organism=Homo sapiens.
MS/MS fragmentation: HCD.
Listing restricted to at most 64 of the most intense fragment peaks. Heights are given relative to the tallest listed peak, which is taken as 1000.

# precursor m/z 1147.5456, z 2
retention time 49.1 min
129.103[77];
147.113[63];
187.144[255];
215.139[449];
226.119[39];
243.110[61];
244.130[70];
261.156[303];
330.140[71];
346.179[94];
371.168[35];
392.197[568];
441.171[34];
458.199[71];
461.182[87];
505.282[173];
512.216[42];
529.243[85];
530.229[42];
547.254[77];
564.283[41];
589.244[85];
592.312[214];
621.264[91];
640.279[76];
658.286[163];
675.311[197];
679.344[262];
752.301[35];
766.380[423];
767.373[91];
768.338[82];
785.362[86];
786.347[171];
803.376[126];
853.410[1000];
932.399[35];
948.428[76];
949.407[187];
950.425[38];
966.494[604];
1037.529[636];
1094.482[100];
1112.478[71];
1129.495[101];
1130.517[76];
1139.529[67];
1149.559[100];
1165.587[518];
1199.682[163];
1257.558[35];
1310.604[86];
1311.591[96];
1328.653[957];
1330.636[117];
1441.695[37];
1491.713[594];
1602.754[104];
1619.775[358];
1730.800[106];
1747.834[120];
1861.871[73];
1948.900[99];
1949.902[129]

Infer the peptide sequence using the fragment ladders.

Precursor (2+) at m/z 1147.5456: neutral mass 2293.077 Da.

y series read C-terminus first; origin at water plus a proton (19.018):
y1 147.113: +128.095 = K
y2 261.156: +114.043 = N
y3 392.197: +131.041 = M
y4 505.282: +113.085 = L/I
y5 592.312: +87.030 = S
y6 679.344: +87.032 = S
y7 766.380: +87.036 = S
y8 853.410: +87.030 = S
y9 966.494: +113.084 = L/I
y10 1037.529: +71.035 = A
y11 1165.587: +128.058 = Q
y12 1328.653: +163.066 = Y
y13 1491.713: +163.060 = Y
y14 1619.775: +128.062 = Q
y15 1747.834: +128.059 = Q
y16 1861.871: +114.037 = N
y17 1948.900: +87.029 = S
What is left from the last y ion to MH+: 345.18 = an unread stretch

Start at 1.007 (a proton) and follow the b series from the N-terminus:
b2 215.139: +214.132 = a gap, perhaps L/I + T
b3 346.179: +131.040 = M
b5 547.254: +201.075 = a gap, perhaps N + S
b6 675.311: +128.057 = Q
b7 803.376: +128.065 = Q
b9 1129.495: +326.119 = maybe Y + Y
b10 1257.558: +128.063 = Q

What the steps support is <214.132>MSNQQYYQALSSSSLMNK; they leave the rest open. L = Leu or Ile.

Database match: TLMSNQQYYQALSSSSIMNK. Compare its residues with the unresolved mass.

- TL: calculated 214.132, observed 214.132
Whole peptide: calculated 2293.072 Da, measured 2293.077.

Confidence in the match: secure
What each peak is: 147.113: y1, 261.156: y2, 392.197: y3, 505.282: y4, 592.312: y5, 679.344: y6, 766.380: y7, 853.410: y8, 966.494: y9, 1037.529: y10, 1165.587: y11, 1328.653: y12, 1491.713: y13, 1619.775: y14, 1747.834: y15, 1861.871: y16, 1948.900: y17, 215.139: b2, 346.179: b3, 547.254: b5, 675.311: b6, 803.376: b7, 1129.495: b9, 1257.558: b10, 129.103: y1-H2O, 244.130: y2-NH3, 1602.754: y14-NH3, 1730.800: y15-NH3, 529.243: b5-H2O, 530.229: b5-NH3, 658.286: b6-NH3, 785.362: b7-H2O, 786.347: b7-NH3, 948.428: b8-H2O, 949.407: b8-NH3, 1112.478: b9-NH3, 187.144: a2, 243.110: internal-NQ, 330.140: internal-SNQ, 371.168: internal-NQQ, 458.199: internal-SNQQ, 461.182: internal-MSNQ, 1949.902: y17 M+1